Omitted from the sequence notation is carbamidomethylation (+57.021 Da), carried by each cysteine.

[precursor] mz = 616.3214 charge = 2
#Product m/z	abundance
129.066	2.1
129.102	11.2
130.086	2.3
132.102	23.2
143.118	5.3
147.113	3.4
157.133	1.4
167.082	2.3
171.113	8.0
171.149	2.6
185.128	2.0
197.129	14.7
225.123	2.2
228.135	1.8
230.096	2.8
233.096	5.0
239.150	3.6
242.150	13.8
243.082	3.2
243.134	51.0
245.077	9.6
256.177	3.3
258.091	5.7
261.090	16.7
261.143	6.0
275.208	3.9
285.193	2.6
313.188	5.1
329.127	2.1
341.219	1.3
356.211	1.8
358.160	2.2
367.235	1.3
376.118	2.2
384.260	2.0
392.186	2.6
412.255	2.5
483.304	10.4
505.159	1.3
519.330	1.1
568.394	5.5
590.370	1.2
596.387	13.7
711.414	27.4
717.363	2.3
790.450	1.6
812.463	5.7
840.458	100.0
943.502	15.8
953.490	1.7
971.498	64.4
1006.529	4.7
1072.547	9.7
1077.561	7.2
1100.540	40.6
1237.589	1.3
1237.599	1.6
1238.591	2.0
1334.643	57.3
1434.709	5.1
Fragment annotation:
132.102,y1
261.143,y2
392.186,y3
256.177,b2
483.304,b4
596.387,b5
711.414,b6
356.211,b6++
840.458,b7
971.498,b8
1100.540,b9
243.134,y2-H2O
239.150,b2-NH3
953.490,b8-H2O
568.394,a5
812.463,a7
943.502,a8
1072.547,a9
228.135,VQ internal
233.096,EM-CO internal
242.150,QI internal
243.082,EM-H2O internal
245.077,DE internal
261.090,EM internal
341.219,VQI internal
358.160,IDE internal
376.118,DEM internal
505.159,DEME internal
Suggested sequence: VRVQIDEMEL
ID confidence: 0.99
Mods: none | Formula: C52H90N14O18S | Calculated monoisotopic mass: 1230.6278 Da | Precursor mass error: +0.3 ppm | Intensity explained: 72% | Protein match: Uncharacterized protein (NVIE_025950, A0A060HTV4) | Position in protein: 63-72

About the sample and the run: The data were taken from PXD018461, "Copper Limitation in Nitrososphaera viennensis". Material from Nitrososphaera viennensis EN76 was analysed. Sample details: strain: EN76; material: cells; treatment: copper limitation (TETA chelator); time: 13 days; extract: TRIzol protein extract. Cleaved with trypsin. Measured on Q Exactive Plus. Fragments with a clear isotope pattern were recalculated as singly charged ions.